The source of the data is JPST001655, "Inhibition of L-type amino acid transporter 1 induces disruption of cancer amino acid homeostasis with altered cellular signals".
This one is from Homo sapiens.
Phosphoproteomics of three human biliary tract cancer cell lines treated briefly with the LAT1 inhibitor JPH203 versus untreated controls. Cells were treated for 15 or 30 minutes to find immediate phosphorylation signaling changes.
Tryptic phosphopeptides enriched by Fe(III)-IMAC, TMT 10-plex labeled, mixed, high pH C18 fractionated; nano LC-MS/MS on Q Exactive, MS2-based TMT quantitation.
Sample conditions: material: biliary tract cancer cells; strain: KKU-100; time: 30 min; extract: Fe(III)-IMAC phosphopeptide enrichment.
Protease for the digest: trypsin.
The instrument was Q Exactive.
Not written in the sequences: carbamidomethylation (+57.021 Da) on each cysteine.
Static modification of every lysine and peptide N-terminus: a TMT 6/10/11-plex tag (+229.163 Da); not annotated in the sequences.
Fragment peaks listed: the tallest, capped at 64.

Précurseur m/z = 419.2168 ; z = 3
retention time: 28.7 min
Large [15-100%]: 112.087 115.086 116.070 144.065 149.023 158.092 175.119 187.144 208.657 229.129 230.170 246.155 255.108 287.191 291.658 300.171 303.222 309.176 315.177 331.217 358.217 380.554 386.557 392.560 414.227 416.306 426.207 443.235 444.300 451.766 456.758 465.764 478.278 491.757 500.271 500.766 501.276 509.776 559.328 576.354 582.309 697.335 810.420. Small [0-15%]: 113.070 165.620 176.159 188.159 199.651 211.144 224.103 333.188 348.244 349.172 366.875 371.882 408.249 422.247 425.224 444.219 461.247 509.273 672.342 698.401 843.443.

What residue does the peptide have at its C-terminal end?
Arginine (R).

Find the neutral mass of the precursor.
Take the m/z, subtract 1.00728, multiply what remains by 3, and you get 1254.629 Da.

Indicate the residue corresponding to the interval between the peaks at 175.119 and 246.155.
That is a gap of 71.036, so it matches alanine (A) (residue mass 71.037).

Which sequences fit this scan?
  TIDRQS[+79.9663]AR (high, 99%)

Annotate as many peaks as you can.
y1 +R at 175.119, y2 +A at 246.155, b1 +T at 331.217, b2 +I at 444.300, b3 +D at 559.328, b4++ +R at 358.217, b5++ +Q at 422.247, y1-NH3 at 158.092, y2-NH3 at 229.129, y3-H3PO4 at 315.177, y4-H3PO4 at 443.235, y5-H3PO4++ at 300.171, y7-H3PO4++ at 414.227, b4-NH3 at 698.401, b6-H3PO4++ at 456.758, a1 at 303.222, a2 at 416.306, precursor-H3PO4+++ at 386.557, imm(R-NH3) at 112.087, tag ion at 230.170

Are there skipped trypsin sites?
The peptide has 1, after R4.

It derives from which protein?
Dynamin-binding protein (DNMBP, Q6XZF7), residues 1253 to 1260.